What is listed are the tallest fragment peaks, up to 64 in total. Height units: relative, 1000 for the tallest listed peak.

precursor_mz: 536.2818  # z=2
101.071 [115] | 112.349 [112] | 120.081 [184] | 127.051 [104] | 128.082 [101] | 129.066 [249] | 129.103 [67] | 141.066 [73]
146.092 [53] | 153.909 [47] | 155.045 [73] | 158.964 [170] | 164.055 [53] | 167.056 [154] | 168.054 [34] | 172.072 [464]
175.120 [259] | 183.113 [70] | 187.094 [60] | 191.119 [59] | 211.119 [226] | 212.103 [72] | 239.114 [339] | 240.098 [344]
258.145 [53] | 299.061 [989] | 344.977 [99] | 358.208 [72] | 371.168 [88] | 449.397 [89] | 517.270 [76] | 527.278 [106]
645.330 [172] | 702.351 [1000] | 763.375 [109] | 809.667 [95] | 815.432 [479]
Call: QQIGQVNER
How sure: 99%
Competing matches: nothing close
PTMs: none
Chemical formula: C43H74N16O16
Calculated monoisotopic mass: 1070.5469 Da
Mass error: +2.0 ppm
Bonds covered: 5 of 8
Protein: Uncharacterized protein (TPE_1133, S6A8D3)
Observed mass: 1070.549 Da
Residues the ladder does not order: V6-E8
Identified fragments: 175.12 y1; 517.27 y4; 645.33 y5; 702.35 y6; 815.43 y7; 239.11 b2-18; 240.10 b2-17; 101.07 a1; 527.28 p-18(2+)

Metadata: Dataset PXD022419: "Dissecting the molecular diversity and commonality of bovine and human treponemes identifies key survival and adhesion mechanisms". Recorded for this sample: organism: Treponema pedis; material: cell pellet. The peptides come from proteins digested with trypsin. Recorded on Q Exactive.